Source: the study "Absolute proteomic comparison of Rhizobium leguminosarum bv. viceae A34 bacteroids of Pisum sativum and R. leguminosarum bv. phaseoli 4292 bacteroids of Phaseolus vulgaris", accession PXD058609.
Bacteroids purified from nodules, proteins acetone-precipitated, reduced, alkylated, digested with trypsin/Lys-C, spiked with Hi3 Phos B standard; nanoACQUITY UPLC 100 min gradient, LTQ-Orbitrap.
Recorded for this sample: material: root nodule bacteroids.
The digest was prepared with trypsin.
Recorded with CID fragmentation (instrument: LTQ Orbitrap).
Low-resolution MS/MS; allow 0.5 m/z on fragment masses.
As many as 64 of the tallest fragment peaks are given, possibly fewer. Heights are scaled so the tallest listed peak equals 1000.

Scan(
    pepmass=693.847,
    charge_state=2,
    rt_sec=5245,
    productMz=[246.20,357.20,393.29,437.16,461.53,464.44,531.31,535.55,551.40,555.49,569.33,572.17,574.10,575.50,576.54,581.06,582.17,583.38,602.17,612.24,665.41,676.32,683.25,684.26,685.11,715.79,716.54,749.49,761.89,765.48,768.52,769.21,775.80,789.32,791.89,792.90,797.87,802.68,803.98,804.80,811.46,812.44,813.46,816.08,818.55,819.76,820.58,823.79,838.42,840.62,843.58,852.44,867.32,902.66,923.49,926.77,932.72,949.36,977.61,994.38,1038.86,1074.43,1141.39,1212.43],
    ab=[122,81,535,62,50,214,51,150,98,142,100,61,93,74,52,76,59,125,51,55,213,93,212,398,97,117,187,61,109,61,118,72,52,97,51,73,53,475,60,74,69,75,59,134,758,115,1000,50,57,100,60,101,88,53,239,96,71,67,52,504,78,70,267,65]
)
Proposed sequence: (pyro)-QTLENPWAAFAR, probability 99%
Mods: cyclisation to pyroglutamate on the N-terminus
Calculated monoisotopic mass: 1385.6728 Da
Share of listed intensity explained: 33%
Backbone bonds with an ion: 6 of 11
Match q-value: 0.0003
Source protein: 30S ribosomal protein S1 (rpsA, A0A7G6RH38)
Protein positions: 354-365
Precursor neutral mass: 1385.679 Da
Fragment ions:
ion	m/z
y2+	246.20
y3+	393.29
b4-H2O+	437.16
y4+	464.44
y9++	531.31
y5+	535.55
b5-H2O+	551.40
b5+	569.33
y7+	818.55
b7+	852.44
b8+	923.49
b9-NH3+	977.61
b9+	994.38